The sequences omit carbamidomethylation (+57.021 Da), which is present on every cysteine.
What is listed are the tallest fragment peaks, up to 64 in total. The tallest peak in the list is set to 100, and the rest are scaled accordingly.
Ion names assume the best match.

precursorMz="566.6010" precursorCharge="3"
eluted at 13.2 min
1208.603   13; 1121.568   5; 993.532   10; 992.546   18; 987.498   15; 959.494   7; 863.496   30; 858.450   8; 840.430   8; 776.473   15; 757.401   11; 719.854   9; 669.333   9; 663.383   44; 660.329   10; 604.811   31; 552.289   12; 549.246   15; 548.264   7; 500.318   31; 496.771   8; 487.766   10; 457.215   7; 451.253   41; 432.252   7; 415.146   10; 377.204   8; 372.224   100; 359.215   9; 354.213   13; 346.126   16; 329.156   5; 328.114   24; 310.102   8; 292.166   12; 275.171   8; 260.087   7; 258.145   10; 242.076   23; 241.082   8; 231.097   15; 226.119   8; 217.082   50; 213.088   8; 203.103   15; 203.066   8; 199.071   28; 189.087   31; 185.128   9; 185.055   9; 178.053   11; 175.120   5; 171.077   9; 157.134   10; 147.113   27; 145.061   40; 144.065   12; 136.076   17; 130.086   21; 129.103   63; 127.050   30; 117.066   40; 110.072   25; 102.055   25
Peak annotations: 147.113 [y1 +K], 275.171 [y3 +GA], 372.224 [y4 +P], 500.318 [y5 +K], 663.383 [y6 +Y], 776.473 [y7 +L], 863.496 [y8 +S], 432.252 [y8^2], 992.546 [y9 +E], 496.771 [y9^2], 604.811 [y11^2 +SE], 669.333 [y12^2 +E], 719.854 [y13^2 +T], 145.061 [b2 +GS], 260.087 [b3 +D], 129.103 [y1-H2O], 130.086 [y1-NH3], 258.145 [y3-NH3], 354.213 [y4-H2O], 487.766 [y9-H2O^2], 552.289 [y10-H2O^2], 660.329 [y12-H2O^2], 127.050 [b2-H2O], 242.076 [b3-H2O], 117.066 [a2], 185.055 [int(SD-H2O)], 189.087 [int(DT-CO)], 199.071 [int(DT-H2O)], 203.066 [int(SD)], 203.103 [int(TE-CO)], 213.088 [int(TE-H2O)], 217.082 [int(DT)], 226.119 [int(PGA)], 231.097 [int(TE)], 292.166 [int(YK)], 328.114 [int(DTE-H2O)], 346.126 [int(DTE)], 102.055 [E immonium], 136.076 [Y immonium]
Proposed peptide: GSDTESEESLYKPGAK (confident, 99%)
PTMs: none | Formula: C71H112N18O30 | Theoretical neutral mass: 1696.7792 Da | Error: +1.2 ppm | Explained intensity: 76% | Protein: Cylicin-1 (CYLC1, P35663) | Protein positions: 540-555 | Measured neutral mass: 1696.781 Da | Stretches of unproven order: G1-S2, S6-E7, G14-A15

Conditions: This sample is of Homo sapiens origin. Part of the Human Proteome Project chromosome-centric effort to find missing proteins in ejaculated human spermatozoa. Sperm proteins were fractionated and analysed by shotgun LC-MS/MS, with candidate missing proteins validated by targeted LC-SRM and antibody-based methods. Conditions of this sample: material: ejaculated spermatozoa. Peptides were generated by digestion with trypsin. Fragmentation | HCD.